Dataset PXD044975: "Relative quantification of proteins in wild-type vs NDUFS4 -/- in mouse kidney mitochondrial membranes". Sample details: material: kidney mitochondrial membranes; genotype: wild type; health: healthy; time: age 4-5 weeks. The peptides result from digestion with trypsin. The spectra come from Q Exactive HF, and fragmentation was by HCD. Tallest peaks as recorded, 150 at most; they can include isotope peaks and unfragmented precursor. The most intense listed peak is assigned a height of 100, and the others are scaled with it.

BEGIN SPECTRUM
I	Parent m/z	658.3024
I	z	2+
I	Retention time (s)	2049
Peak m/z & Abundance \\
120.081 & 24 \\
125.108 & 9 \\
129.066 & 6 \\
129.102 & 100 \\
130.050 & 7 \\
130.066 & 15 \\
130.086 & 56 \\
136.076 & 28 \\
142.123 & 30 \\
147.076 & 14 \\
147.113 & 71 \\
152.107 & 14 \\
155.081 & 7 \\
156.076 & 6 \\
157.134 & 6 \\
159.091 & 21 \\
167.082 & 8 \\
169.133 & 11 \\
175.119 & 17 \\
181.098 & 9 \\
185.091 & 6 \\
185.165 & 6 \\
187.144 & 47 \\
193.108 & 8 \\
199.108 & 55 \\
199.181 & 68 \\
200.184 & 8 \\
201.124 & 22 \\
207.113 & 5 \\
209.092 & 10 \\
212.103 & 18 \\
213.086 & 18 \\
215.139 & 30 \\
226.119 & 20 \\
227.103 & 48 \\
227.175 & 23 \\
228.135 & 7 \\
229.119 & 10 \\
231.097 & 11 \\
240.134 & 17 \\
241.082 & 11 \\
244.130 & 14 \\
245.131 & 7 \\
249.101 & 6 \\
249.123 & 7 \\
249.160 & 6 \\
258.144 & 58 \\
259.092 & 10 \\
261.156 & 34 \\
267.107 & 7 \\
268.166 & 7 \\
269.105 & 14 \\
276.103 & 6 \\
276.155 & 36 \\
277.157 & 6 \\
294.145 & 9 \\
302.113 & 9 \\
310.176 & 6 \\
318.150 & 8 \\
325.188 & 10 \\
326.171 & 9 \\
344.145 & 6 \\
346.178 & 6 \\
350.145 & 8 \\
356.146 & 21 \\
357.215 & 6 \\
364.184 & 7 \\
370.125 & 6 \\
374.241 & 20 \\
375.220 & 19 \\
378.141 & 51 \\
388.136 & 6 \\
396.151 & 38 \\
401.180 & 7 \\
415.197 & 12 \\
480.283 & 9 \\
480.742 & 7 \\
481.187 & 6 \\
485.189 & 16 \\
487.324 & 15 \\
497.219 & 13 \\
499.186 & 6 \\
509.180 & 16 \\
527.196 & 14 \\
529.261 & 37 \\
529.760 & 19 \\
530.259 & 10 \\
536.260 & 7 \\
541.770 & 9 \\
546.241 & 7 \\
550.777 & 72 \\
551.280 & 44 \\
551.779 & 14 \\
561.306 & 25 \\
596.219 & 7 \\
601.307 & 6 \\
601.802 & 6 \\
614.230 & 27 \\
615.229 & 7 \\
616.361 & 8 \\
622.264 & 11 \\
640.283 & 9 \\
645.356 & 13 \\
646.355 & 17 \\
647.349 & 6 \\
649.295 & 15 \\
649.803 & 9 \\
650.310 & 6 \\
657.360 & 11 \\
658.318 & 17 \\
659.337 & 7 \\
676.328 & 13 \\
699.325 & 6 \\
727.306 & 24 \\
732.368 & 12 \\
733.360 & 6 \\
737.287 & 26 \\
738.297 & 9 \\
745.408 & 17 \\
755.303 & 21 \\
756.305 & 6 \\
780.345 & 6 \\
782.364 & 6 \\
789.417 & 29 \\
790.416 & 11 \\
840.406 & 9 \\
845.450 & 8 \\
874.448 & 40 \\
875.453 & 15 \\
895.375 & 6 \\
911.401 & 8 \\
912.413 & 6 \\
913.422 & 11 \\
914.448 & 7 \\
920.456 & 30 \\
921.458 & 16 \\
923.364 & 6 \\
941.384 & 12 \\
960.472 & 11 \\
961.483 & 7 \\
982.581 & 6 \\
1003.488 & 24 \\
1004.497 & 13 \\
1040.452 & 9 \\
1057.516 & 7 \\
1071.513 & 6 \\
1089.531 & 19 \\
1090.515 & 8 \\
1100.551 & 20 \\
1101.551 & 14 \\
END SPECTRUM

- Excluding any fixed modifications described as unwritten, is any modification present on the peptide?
  No.

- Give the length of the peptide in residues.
  A total of 10 residues.

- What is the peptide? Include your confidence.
  EEHMIDWVEK (very high)

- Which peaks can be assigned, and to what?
  129.102: y1-H2O, 130.086: y1-NH3, 147.113: y1, 159.091: W immonium, 231.097: a2, 241.082: b2-H2O, 258.144: y2-H2O, 259.092: b2, 276.155: y2, 277.157: y2 isotope, 357.215: y3-H2O, 375.220: y3, 378.141: b3-H2O, 396.151: b3, 401.180: internal DWV, 415.197: internal IDW, 497.219: internal HMID, 509.180: b4-H2O, 527.196: b4, 529.261: y8 2+, 529.760: y8 2+ isotope, 530.259: y8 2+ 2nd isotope, 546.241: internal MIDW, 561.306: y4, 622.264: b5-H2O, 640.283: b5, 649.295: precursor-H2O 2+, 676.328: y5, 727.306: a6, 737.287: b6-H2O, 738.297: b6-H2O isotope, 755.303: b6, 756.305: b6 isotope, 789.417: y6, 790.416: y6 isotope, 920.456: y7, 921.458: y7 isotope, 923.364: b7-H2O, 941.384: b7, 1040.452: b8, 1057.516: y8

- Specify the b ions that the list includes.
  b2, b3, b4, b5, b6, b7 and b8.

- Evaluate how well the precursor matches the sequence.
  The expected m/z is 658.3030, making the error -0.9 ppm.

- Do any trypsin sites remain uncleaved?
  The peptide contains none.